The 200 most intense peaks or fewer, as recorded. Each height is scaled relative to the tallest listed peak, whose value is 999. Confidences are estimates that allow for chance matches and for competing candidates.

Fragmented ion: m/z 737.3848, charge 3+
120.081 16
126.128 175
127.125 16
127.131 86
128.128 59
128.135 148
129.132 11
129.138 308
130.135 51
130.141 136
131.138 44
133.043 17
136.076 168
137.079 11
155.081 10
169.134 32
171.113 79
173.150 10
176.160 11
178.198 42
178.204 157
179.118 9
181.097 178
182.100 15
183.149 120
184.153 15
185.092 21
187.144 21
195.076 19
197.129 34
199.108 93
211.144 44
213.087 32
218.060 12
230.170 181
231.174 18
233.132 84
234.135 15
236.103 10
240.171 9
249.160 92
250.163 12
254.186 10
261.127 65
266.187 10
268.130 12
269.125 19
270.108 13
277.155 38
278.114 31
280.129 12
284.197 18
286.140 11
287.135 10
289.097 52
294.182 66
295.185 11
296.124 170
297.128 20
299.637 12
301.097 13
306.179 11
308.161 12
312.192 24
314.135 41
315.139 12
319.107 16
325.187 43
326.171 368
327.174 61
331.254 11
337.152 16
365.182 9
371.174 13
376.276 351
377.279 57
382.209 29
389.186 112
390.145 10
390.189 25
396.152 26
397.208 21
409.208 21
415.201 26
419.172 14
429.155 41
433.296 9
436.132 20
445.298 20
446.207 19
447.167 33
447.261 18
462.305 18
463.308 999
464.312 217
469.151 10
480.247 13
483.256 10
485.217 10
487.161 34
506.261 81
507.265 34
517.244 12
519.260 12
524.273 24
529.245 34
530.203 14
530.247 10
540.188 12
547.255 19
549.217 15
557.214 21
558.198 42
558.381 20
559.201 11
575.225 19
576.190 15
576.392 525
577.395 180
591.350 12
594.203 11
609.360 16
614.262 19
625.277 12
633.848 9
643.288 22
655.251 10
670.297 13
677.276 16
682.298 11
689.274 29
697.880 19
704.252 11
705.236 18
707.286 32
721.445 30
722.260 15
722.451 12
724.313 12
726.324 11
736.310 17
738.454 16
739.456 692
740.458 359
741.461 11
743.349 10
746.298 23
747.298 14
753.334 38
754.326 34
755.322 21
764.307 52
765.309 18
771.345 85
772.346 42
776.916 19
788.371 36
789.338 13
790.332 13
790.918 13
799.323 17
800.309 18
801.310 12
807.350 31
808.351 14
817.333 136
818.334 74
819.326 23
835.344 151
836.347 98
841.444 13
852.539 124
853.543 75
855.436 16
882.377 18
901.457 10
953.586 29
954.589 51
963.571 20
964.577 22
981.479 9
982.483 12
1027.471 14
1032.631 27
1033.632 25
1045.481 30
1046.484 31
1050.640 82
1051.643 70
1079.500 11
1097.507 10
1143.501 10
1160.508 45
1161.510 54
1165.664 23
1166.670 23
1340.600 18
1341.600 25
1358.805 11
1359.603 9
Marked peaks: 126.13 = reporter ion | 127.13 = reporter ion | 127.13 = reporter ion | 128.13 = reporter ion | 128.14 = reporter ion | 129.13 = reporter ion | 129.14 = reporter ion | 130.14 = reporter ion | 130.14 = reporter ion | 131.14 = reporter ion | 133.04 = Imm-C(cam) | 136.08 = Imm-Y | 137.08 = Imm-Y 13C | 171.11 = internal-PT-CO | 181.10 = internal-PT-H2O | 182.10 = internal-PT-H2O 13C | 183.15 = internal-PI-CO | 184.15 = internal-PI-CO 13C | 185.09 = internal-DP-CO | 197.13 = b2-CH4SO | 199.11 = internal-PT | 211.14 = internal-PI | 213.09 = internal-DP | 218.06 = internal-C[+57.0215]G | 230.17 = tag ion | 231.17 = tag ion 13C | 233.13 = a2 | 234.14 = a2 13C | 249.16 = internal-IY-CO | 250.16 = internal-IY-CO 13C | 261.13 = b2 | 269.13 = internal-QGT-H2O | 277.16 = internal-IY | 287.14 = internal-QGT | 289.10 = internal-C[+57.0215]GA | 294.18 = internal-PTI-H2O | 295.19 = internal-PTI-H2O 13C | 296.12 = internal-DPT-H2O | 297.13 = internal-DPT-H2O 13C | 301.10 = internal-GTC[+57.0215]-H2O | 312.19 = internal-PTI | 314.14 = internal-DPT | 315.14 = internal-DPT 13C | 319.11 = internal-GTC[+57.0215] | 325.19 = b3-CH4SO | 326.17 = internal-PID | 327.17 = internal-PID 13C | 371.17 = b3-H2O | 376.28 = y1 | 377.28 = y1 13C | 382.21 = b4-CH4SO | 389.19 = b3 | 390.15 = internal-TC[+57.0215]GA | 390.19 = b3 13C | 397.21 = internal-APID | 445.30 = y2-H2O | 446.21 = b4 | 447.17 = internal-QGTC[+57.0215] | 463.31 = y2 | 464.31 = y2 13C | 483.26 = b5-CH4SO | 519.26 = a5 | 524.27 = internal-PIDPT | 529.25 = b5-H2O | 530.25 = b5-H2O 13C | 547.26 = b5 | 558.38 = y3-H2O | 576.39 = y3 | 577.40 = y3 13C | 643.29 = b6-CH4SO | 689.27 = b6-H2O | 707.29 = b6 | 721.45 = y4-H2O | 722.45 = y4-H2O 13C | 736.31 = a7 | 739.46 = y4 | 740.46 = y4 13C | 741.46 = y4 13C2 | 746.30 = b7-H2O | 747.30 = b7-H2O 13C | 764.31 = b7 | 765.31 = b7 13C | 771.35 = b8-CH4SO | 772.35 = b8-CH4SO 13C | 807.35 = a8 | 808.35 = a8 13C | 817.33 = b8-H2O | 818.33 = b8-H2O 13C | 835.34 = b8 | 836.35 = b8 13C | 852.54 = y5 | 853.54 = y5 13C | 953.59 = y6 | 981.48 = b10-CH4SO | 1027.47 = b10-H2O | 1032.63 = y7-H2O | 1033.63 = y7-H2O 13C | 1045.48 = b10 | 1046.48 = b10 13C | 1050.64 = y7 | 1051.64 = y7 13C | 1160.51 = b11 | 1161.51 = b11 13C | 1165.66 = y8 | 1166.67 = y8 13C | 1340.60 = b13-H2O | 1341.60 = b13-H2O 13C
Proposed peptide: M[+15.9949]LQGTC[+57.0215]GAPIDPTIYLSK[+229.1629]
Conf.: 0.99
PTMs: oxidation on M1, carbamidomethylation on C6 and a TMT 6/10/11-plex tag on K18; Theoretical neutral mass: 2209.1326 Da; Precursor error: +0.0 ppm; Cleavages seen: 15 of 17; Protein: Cytochrome P450 2A12 (Cyp2a12, P56593); Location: 158-175; Species: Mus musculus; Measured neutral mass: 2209.133 Da; Residues the ladder does not order: M1-L2, P9-I10

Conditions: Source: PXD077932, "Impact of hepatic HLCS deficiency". The biological source of the sample is Mus musculus. The protease used was trypsin. The mass spectrometer used was Orbitrap Fusion Lumos, with HCD as the fragmentation method.